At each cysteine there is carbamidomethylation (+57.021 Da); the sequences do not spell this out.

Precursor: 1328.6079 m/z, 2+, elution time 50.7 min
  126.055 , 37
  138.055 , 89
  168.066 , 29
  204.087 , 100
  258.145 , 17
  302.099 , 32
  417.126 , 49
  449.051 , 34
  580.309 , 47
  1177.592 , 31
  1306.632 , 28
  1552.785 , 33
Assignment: DGEDLTQDTEFVETRPAGDGTFQK
Assignment confidence: 90%
Elemental formula: C112H170N30O45
Monoisotopic mass: 2655.1936 Da
Bonds covered: 6 of 23
Precursor neutral mass: 2655.201 Da
Residues whose order the peaks leave open: D1-E3, L5-E10, F11-V12, T14-D19, G20-K24
Fragment assignments: 580.309 [y5], 1177.592 [y11], 1306.632 [y12], 1552.785 [y14], 302.099 [b3], 417.126 [b4], 258.145 [y2-NH3]

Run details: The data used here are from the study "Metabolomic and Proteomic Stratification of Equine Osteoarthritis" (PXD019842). Organism of origin: Equus caballus. Experimental condition: material: synovial fluid; extract: ProteoMiner depleted. Proteins were subjected to digestion with trypsin. Instrument used: Q Exactive.